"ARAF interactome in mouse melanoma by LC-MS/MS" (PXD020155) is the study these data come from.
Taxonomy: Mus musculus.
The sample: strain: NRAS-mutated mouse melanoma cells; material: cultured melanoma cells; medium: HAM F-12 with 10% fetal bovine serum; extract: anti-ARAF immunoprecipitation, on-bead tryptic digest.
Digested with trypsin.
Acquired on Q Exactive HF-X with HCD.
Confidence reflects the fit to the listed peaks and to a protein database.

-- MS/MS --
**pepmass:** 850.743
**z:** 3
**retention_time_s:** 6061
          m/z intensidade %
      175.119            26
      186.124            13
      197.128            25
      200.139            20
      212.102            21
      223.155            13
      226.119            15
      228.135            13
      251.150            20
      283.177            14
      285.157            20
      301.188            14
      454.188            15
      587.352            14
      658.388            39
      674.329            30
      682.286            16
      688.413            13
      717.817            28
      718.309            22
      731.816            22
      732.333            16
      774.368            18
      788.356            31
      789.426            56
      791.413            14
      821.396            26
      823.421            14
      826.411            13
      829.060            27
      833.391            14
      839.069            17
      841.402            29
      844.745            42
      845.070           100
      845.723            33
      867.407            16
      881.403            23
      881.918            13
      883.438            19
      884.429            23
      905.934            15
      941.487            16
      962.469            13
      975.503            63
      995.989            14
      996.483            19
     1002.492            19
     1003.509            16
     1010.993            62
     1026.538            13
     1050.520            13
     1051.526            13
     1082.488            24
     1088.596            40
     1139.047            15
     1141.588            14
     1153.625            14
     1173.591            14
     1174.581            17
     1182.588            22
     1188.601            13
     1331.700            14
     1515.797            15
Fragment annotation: 175.119 y1; 587.352 y5; 658.388 y6; 789.426 y7; 844.745 parent-H2O^3+; 845.070 parent-NH3^3+; 905.934 y16^2+; 962.469 y17^2+; 975.503 y8; 1002.492 y18-NH3^2+; 1010.993 y18^2+; 1088.596 y9; 1139.047 y21^2+; 1182.588 y22^2+; 1331.700 y12; 1515.797 y14
Suggested sequence: WSGAQPLEQPSGSVLWMAAEVIR, carrying a calcium ion in place of two protons (+37.947 Da) at an undetermined site
Reliability: highly likely
Runners-up: nothing close
Protein's organism: Mus musculus